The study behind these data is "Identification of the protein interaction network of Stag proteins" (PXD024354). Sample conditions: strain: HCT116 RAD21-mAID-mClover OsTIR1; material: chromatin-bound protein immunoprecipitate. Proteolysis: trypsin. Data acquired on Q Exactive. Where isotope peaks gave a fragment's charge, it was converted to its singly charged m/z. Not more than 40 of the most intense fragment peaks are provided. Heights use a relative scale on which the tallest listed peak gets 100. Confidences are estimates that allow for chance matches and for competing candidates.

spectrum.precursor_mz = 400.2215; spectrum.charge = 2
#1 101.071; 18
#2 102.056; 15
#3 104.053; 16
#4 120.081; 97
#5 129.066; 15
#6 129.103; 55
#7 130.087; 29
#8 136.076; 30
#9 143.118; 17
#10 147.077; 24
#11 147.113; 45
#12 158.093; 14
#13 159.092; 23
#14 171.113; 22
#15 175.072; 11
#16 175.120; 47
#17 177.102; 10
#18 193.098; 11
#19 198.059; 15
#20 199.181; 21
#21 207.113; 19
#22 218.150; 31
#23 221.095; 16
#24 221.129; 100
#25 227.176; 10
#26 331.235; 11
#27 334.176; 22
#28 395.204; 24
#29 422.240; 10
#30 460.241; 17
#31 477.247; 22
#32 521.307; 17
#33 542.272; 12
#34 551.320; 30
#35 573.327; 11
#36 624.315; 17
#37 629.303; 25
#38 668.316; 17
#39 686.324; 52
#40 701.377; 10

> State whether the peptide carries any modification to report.
None.

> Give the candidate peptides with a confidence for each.
#1 TFGYIAK (prob. 0.98)

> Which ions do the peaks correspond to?
F immonium	120.081
y1-H2O	129.103
y1-NH3	130.087
Y immonium	136.076
y1	147.113
y2	218.150
a2	221.129
y3	331.235
internal GYI	334.176
y5	551.320

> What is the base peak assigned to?
The signal at m/z 221.129 is annotated a2: the first 2 residues (TF), charge 1+, minus CO.

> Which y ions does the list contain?
y1, y2, y3 and y5.

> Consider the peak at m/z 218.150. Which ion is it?
m/z 218.150 corresponds to y2, i.e. the last 2 residues (AK), charge 1+.